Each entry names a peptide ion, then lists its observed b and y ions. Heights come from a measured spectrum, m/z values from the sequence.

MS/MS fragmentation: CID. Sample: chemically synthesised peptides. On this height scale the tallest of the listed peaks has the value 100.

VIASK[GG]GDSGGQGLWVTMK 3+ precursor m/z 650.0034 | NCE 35
213.160 4 [b2]
284.197 2 [b3]
371.229 1 [b4]
379.201 2 [y3]
478.269 2 [y4]
481.760 1 [y8²⁺]
493.749 1 [b10²⁺]
510.271 1 [y9²⁺]
538.781 1 [y10²⁺]
557.778 4 [b11²⁺]
582.298 2 [y11²⁺]
586.289 3 [b12²⁺]
613.367 5 [b5]
642.831 1 [b13²⁺]
664.349 6 [y5]
668.322 4 [y13²⁺]
735.870 2 [b14²⁺]
777.433 3 [y6]
785.415 4 [b7]
789.391 4 [y14²⁺]
832.907 9 [y15²⁺]
834.454 7 [y7]
835.928 5 [b16²⁺]
868.425 100 [y16²⁺]
901.449 2 [b17²⁺]
924.967 3 [y17²⁺]

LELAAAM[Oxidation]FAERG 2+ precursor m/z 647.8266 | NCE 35
232.140 5 [y2]
243.134 14 [b2]
356.218 11 [b3]
361.183 12 [y3]
399.184 4 [y7²⁺]
427.255 9 [b4]
432.220 11 [y4]
434.703 2 [y8²⁺]
470.221 4 [y9²⁺]
498.292 12 [b5]
526.763 35 [y10²⁺]
569.329 10 [b6]
579.289 19 [y5]
591.285 10 [y11²⁺]
610.311 100 [b11²⁺]
716.365 10 [b7]
726.324 21 [y6]
797.361 36 [y7]
863.433 7 [b8]
868.398 35 [y8]
934.470 13 [b9]
939.435 24 [y9]
1052.519 16 [y10]
1063.513 9 [b10]

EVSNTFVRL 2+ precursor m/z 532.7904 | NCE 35
229.118 13 [b2]
288.203 100 [y2]
316.150 2 [b3]
375.219 3 [y6²⁺]
387.271 49 [y3]
418.735 20 [y7²⁺]
430.193 3 [b4]
467.243 46 [b8²⁺]
468.269 3 [y8²⁺]
635.388 26 [y5]
678.309 3 [b6]
749.430 11 [y6]
777.378 8 [b7]
836.462 51 [y7]
933.479 2 [b8]

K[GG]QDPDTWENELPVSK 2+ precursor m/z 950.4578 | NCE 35
333.213 2 [y3]
371.204 16 [b2]
393.721 3 [y7²⁺]
430.266 82 [y4]
486.231 56 [b3]
543.350 19 [y5]
583.283 1 [b4]
672.393 5 [y6]
679.286 1 [b10²⁺]
698.310 15 [b5]
707.846 2 [y12²⁺]
735.828 1 [b11²⁺]
765.360 1 [y13²⁺]
784.355 1 [b12²⁺]
786.436 21 [y7]
799.358 13 [b6]
829.389 2 [y14²⁺]
833.889 3 [b13²⁺]
877.405 6 [b14²⁺]
915.478 21 [y8]
985.437 15 [b7]
1101.557 18 [y9]
1114.480 13 [b8]
1202.605 24 [y10]
1228.523 6 [b9]
1317.632 4 [y11]
1357.566 17 [b10]
1414.685 100 [y12]
1470.650 75 [b11]
1529.712 45 [y13]
1567.702 1 [b12]
1657.770 1 [y14]
1666.771 9 [b13]
1753.803 2 [b14]

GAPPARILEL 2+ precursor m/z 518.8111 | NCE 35
453.264 9 [b9²⁺]
454.782 100 [y8²⁺]
776.478 3 [b8]
811.504 3 [y7]

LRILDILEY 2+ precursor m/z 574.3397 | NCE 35
182.081 37 [y1]
270.192 3 [b2]
311.124 9 [y2]
362.739 2 [b6²⁺]
383.277 3 [b3]
419.281 11 [b7²⁺]
424.208 12 [y3]
483.803 100 [b8²⁺]
496.361 40 [b4]
517.798 5 [y8²⁺]
537.292 7 [y4]
611.388 9 [b5]
652.319 6 [y5]
724.472 23 [b6]
765.403 3 [y6]
837.556 41 [b7]
878.487 4 [y7]
966.598 93 [b8]

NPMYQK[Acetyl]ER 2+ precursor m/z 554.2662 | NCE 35
175.119 5 [y1]
212.103 11 [b2]
301.666 1 [y4²⁺]
304.162 10 [y2]
343.143 21 [b3]
383.198 5 [y5²⁺]
448.718 46 [y6²⁺]
474.267 28 [y3]
497.245 100 [y7²⁺]
506.207 14 [b4]
602.326 52 [y4]
634.265 8 [b5]
765.389 90 [y5]
804.371 5 [b6]
896.429 21 [y6]
933.413 7 [b7]

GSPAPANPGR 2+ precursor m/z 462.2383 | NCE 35
242.114 2 [b3]
306.167 5 [y6²⁺]
313.151 17 [b4]
329.193 2 [y3]
390.212 100 [y8²⁺]
595.283 1 [b7]
611.326 39 [y6]
682.363 2 [y7]
779.416 1 [y8]

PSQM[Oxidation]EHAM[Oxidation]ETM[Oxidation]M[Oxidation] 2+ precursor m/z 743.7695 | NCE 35
313.151 30 [b3]
414.136 43 [y3]
460.186 10 [b4]
472.684 3 [b8²⁺]
514.180 2 [y8²⁺]
537.205 8 [b9²⁺]
543.179 14 [y4]
587.698 22 [y9²⁺]
589.229 22 [b5]
661.247 100 [b11²⁺]
690.214 21 [y5]
695.243 9 [y11²⁺]
726.288 77 [b6]
761.251 22 [y6]
797.325 49 [b7]
898.310 31 [y7]
944.360 45 [b8]
1027.353 7 [y8]
1073.403 57 [b9]
1174.450 36 [b10]
1302.447 3 [y10]
1321.486 10 [b11]

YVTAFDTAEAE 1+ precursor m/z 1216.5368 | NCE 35
364.187 1 [b3]
435.224 4 [b4]
582.292 4 [b5]
635.252 13 [y6]
697.319 10 [b6]
782.320 7 [y7]
798.367 16 [b7]
853.357 6 [y8]
869.404 34 [b8]
954.405 13 [y9]
998.447 72 [b9]
1069.484 100 [b10]

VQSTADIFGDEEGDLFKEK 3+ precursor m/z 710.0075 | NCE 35
228.134 3 [b2]
763.872 1 [y13²⁺]
821.386 4 [y14²⁺]
856.904 5 [y15²⁺]
907.428 12 [y16²⁺]
950.944 100 [y17²⁺]
1014.973 2 [y18²⁺]